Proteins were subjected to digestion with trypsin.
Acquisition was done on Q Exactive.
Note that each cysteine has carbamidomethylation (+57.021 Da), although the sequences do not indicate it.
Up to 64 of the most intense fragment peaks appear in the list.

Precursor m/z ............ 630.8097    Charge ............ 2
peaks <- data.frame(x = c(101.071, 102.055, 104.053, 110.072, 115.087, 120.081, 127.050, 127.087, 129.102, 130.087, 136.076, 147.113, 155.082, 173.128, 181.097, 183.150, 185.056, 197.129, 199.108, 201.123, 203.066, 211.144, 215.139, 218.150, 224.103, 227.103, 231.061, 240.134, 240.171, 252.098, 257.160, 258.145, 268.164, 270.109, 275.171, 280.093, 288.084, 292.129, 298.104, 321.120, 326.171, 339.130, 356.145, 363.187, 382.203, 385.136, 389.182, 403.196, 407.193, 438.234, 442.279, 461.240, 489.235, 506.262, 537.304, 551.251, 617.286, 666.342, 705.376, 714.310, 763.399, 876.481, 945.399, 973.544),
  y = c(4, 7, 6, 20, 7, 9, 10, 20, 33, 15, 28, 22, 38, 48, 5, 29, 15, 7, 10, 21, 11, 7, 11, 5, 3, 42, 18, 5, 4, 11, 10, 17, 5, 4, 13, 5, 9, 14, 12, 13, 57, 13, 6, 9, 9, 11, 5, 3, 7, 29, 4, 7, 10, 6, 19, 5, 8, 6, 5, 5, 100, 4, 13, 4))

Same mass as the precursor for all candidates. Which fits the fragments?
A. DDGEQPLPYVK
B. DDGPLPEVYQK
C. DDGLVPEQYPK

Choice B, DDGPLPEVYQK. Matched b and y ions by option: 4 for A, 12 for B and 4 for C.

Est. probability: 99%
Peak annotations: 101.071 is imm(Q), 102.055 is imm(E), 129.102 is y1-H2O, 130.087 is y1-NH3, 136.076 is imm(Y), 147.113 is y1, 203.066 is a2, 231.061 is b2, 257.160 is y2-H2O, 258.145 is y2-NH3, 268.164 is internal GPL, 270.109 is internal DGP, 275.171 is y2, 288.084 is b3, 326.171 is internal PEV, 382.203 is y6 2+, 385.136 is b4, 438.234 is y3, 489.235 is internal PEVY, 537.304 is y4, 666.342 is y5, 763.399 is y6, 876.481 is y7, 973.544 is y8